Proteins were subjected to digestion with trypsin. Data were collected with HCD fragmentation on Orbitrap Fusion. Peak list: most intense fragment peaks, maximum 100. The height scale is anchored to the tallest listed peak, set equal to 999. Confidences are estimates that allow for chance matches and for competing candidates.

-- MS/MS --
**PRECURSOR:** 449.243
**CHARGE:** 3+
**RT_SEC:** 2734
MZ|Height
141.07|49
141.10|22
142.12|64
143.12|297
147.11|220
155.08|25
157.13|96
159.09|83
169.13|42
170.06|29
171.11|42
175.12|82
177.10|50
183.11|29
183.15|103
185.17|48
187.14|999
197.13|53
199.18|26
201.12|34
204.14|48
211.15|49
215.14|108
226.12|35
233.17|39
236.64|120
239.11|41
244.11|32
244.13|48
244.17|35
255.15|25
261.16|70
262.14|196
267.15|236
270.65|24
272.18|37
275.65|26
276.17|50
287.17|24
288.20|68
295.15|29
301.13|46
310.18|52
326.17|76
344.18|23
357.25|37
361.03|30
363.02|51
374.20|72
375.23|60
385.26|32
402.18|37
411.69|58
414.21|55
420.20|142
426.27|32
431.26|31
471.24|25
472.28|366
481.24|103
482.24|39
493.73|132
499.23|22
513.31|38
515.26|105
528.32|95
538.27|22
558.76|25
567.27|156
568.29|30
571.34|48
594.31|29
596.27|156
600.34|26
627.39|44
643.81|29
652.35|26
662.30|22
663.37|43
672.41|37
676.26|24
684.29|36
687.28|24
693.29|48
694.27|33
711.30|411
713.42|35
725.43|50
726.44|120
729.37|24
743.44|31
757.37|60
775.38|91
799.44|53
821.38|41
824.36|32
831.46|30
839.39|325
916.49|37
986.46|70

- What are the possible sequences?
  IYHTPYVPIDK
ID confidence: 0.99

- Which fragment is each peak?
  147.11 → y1
236.64 → y4^2+
244.13 → y2-H2O
262.14 → y2
375.23 → y3
414.21 → b3
472.28 → y4
515.26 → b4
571.34 → y5
594.31 → b5-H2O
757.37 → b6-H2O
775.38 → b6
831.46 → y7

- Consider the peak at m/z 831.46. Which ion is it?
  You are looking at y7 at m/z 831.46, which corresponds to the last 7 residues (PYVPIDK), charge 1+.

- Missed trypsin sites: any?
  Missed cleavages: none.

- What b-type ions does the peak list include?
  b3, b4 and b6.

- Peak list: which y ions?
  y1, y2, y3, y4, y5 and y7.